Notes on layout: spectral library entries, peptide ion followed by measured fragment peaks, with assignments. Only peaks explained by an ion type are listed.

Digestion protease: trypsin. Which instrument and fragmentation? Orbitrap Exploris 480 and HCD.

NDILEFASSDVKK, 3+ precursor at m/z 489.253
[120.080] 999 "imm F"
[129.102] 407 "y1-H2O+"
[147.112] 286 "y1+"
[663.363] 274 "y6+"
[734.400] 233 "y7+"
[230.076] 215 "b2+"
[881.468] 214 "y8+"
[343.159] 121 "b3+"
[496.752] 120 "y9-H2O++"
[374.276] 117 "y3+"
[275.207] 114 "y2+"
[202.081] 106 "a2+"
[1010.509] 106 "y9+"
[130.086] 99 "y1-NH3+"
[576.334] 95 "y5+"
[290.097] 63 "internal SSD"
Confidence in the match: very high, 99%

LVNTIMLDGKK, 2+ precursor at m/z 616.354
[185.164] 999 "a2+"
[1019.550] 654 "y9+"
[691.377] 404 "y6+"
[129.102] 358 "y1-H2O+"
[213.159] 296 "b2+"
[804.459] 247 "y7+"
[905.509] 212 "y8+"
[332.227] 195 "y3+"
[147.112] 174 "y1+"
[560.338] 142 "y5+"
[1002.529] 130 "y9-NH3+"
[447.255] 129 "y4+"
[216.097] 120 "internal NT"
[130.086] 102 "y1-NH3+"
[186.123] 99 "internal GK"
[1001.541] 92 "y9-H2O+"
[329.178] 83 "internal NTI"
[410.239] 78 "b4-H2O+"
[188.101] 76 "internal NT-CO"
[198.086] 74 "internal NT-H2O"
[327.203] 73 "b3+"
[501.273] 70 "y9-H2O++"
[428.252] 69 "b4+"
[1118.619] 61 "y10+"
[215.139] 58 "internal TI"
[311.169] 57 "internal NTI-H2O"
[460.219] 52 "internal NTIM"
[214.119] 52 "internal VN"
[275.207] 51 "y2+"
[510.278] 45 "y9++"
[245.131] 41 "internal IM"
[217.136] 40 "internal IM-CO"
[301.150] 35 "internal DGK"
Confidence in the match: very high, 99%

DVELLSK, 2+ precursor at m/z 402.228
[187.107] 999 "a2+"
[234.144] 313 "y2+"
[589.353] 260 "y5+"
[347.228] 128 "y3+"
[243.133] 125 "internal EL"
[215.102] 118 "b2+"
[147.112] 110 "y1+"
[129.102] 101 "y1-H2O+"
[571.342] 99 "y5-H2O+"
[460.311] 95 "y4+"
[215.138] 67 "internal EL-CO"
[216.133] 63 "y2-H2O+"
[130.086] 40 "y1-NH3+"
[201.122] 32 "internal LS"
[344.143] 30 "b3+"
[356.217] 25 "internal ELL"
[639.333] 21 "b6-H2O+"
[199.180] 20 "internal LL-CO"
[229.118] 18 "internal VE"
[225.122] 17 "internal EL-H2O"
[227.175] 15 "internal LL"
[173.128] 15 "internal LS-CO"
[338.206] 14 "internal ELL-H2O"
[329.219] 13 "y3-H2O+"
[197.092] 11 "b2-H2O+"
Confidence in the match: very high, 99%

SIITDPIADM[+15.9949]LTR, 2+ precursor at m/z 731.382
[201.122] 999 "b2+"
[868.484] 995 "y8-CH4SO+"
[173.127] 965 "a2+"
[932.482] 957 "y8+"
[1148.555] 370 "y10+"
[1084.555] 342 "y10-CH4SO+"
[466.744] 278 "y8++"
[1047.510] 246 "y9+"
[722.345] 233 "y6+"
[983.509] 205 "y9-CH4SO+"
[314.206] 196 "b3+"
[312.154] 174 "internal ITD-H2O"
[215.138] 168 "internal IT"
[330.165] 147 "internal ITD"
[1197.635] 133 "y11-CH4SO+"
[183.148] 128 "internal PI-CO"
[658.349] 121 "y6-CH4SO+"
[835.434] 113 "y7+"
[536.285] 108 "y4+"
[1261.639] 102 "y11+"
[472.284] 98 "y4-CH4SO+"
[175.118] 96 "y1+"
[651.311] 94 "y5+"
[187.143] 92 "internal IT-CO"
[415.252] 80 "b4+"
[197.127] 79 "internal IT-H2O"
[211.143] 65 "internal PI"
[587.313] 42 "y5-CH4SO+"
[771.429] 40 "y7-CH4SO+"
[512.271] 40 "b5-H2O+"
[914.464] 38 "y8-H2O+"
[282.180] 36 "internal PIA"
[276.166] 35 "y2+"
[389.250] 33 "y3+"
[213.087] 32 "internal DP"
[227.175] 27 "internal II"
[434.745] 26 "y8-CH4SO++"
[199.180] 24 "internal II-CO"
[326.171] 23 "internal DPI"
Confidence in the match: very high, 99%

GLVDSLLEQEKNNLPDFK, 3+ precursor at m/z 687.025
[143.117] 999 "a2+"
[171.112] 455 "b2+"
[294.179] 452 "y2+"
[506.258] 434 "y4+"
[120.080] 254 "imm F"
[129.101] 254 "y1-H2O+"
[147.112] 189 "y1+"
[895.447] 177 "y15++"
[737.878] 140 "y12++"
[316.148] 116 "internal DSL"
[173.128] 116 "internal SL-CO"
[201.123] 115 "internal SL"
[215.101] 110 "internal VD"
[213.086] 109 "internal PD"
[298.139] 102 "internal DSL-H2O"
[187.107] 102 "internal VD-CO"
[847.419] 99 "y7+"
[837.938] 90 "y14++"
[215.138] 85 "internal LE-CO"
[130.086] 84 "y1-NH3+"
[302.133] 81 "internal VDS"
[270.180] 79 "b3+"
[975.518] 78 "y8+"
[1215.593] 71 "y10-NH3+"
[1104.558] 67 "y9+"
[243.134] 65 "internal LE"
[360.152] 65 "internal PDF"
[1361.657] 63 "y11+"
[488.251] 60 "y4-H2O+"
[733.381] 56 "y6+"
[342.178] 54 "internal NNL"
[276.171] 51 "y2-H2O+"
Confidence in the match: very high, 99%

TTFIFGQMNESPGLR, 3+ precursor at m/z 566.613
[120.080] 999 "imm F"
[442.276] 838 "y4+"
[529.308] 542 "y5+"
[772.391] 474 "y7+"
[332.159] 393 "b3-H2O+"
[658.349] 314 "y6+"
[233.164] 301 "internal FI-CO"
[903.432] 250 "y8+"
[333.157] 229 "internal FGQ"
[203.102] 217 "b2+"
[350.170] 214 "b3+"
[221.641] 199 "y4++"
[425.250] 171 "y4-NH3+"
[261.159] 165 "internal FI"
[175.107] 162 "a2+"
[185.091] 158 "b2-H2O+"
[186.086] 150 "internal GQ"
[175.120] 139 "y1+"
[1088.506] 117 "y10+"
[755.373] 111 "y7-NH3+"
[345.225] 106 "y3+"
[463.257] 90 "b4+"
[640.334] 84 "y6-H2O+"
[886.407] 71 "y8-NH3+"
[249.123] 64 "internal TF"
[244.092] 62 "internal NE"
[1235.587] 58 "y11+"
[1071.495] 57 "y10-NH3+"
[288.204] 50 "y2+"
[246.090] 50 "internal MN"
[435.260] 50 "a4+"
[158.093] 50 "y1-NH3+"
[512.285] 48 "y5-NH3+"
[610.315] 44 "b5+"
[205.098] 42 "internal FG"
[226.082] 41 "internal NE-H2O"
[155.081] 40 "internal PG"
[1070.506] 39 "y10-H2O+"
[754.380] 38 "y7-H2O+"
[445.243] 35 "b4-H2O+"
[536.247] 34 "y10-NH3++"
[221.128] 31 "internal TF-CO"
[507.242] 31 "y9-H2O++"
Confidence in the match: very high, 99%